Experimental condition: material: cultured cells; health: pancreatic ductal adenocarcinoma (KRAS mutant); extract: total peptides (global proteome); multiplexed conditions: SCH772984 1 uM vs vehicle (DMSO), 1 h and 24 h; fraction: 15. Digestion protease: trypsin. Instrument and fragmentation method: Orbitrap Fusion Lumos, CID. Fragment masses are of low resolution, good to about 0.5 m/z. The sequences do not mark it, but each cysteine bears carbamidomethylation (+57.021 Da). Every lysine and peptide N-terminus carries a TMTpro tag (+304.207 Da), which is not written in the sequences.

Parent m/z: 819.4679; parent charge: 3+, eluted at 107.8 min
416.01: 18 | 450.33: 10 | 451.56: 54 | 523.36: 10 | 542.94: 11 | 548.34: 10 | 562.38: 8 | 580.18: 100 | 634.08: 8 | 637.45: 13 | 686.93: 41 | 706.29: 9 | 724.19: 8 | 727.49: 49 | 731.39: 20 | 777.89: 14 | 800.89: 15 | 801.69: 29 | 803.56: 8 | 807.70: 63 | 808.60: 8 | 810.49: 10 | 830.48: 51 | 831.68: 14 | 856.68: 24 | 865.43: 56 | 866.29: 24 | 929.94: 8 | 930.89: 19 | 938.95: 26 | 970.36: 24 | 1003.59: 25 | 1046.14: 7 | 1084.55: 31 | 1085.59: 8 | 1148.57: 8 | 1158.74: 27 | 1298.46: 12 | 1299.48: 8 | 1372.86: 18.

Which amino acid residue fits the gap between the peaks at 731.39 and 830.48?
A difference of 99.09 is observed; it matches valine (V), residue mass 99.07.

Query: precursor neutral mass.
It is 2455.382 Da, since (m/z − 1.00728) × 3 gives that value.

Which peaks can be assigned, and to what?
mz,ion
416.01,b5++
451.56,y1+
523.36,b7++
542.94,y6++
562.38,y2-H2O+
580.18,y2+ or b8++
637.45,b9++
686.93,b10++
706.29,y9++
727.49,y3+
731.39,b4+
800.89,b12++
830.48,b5+
831.68,b5+ isotope
856.68,b13-H2O++ or y4+
865.43,b13++
929.94,b14-H2O++
938.95,b14++
970.36,y5+ or y14++
1003.59,b15++
1084.55,y6+
1085.59,y6+ isotope
1158.74,b8+
1298.46,y8+
1299.48,y8+ isotope
1372.86,b10+

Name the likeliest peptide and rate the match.
VLTLVSQIDVNNEFEK (99%)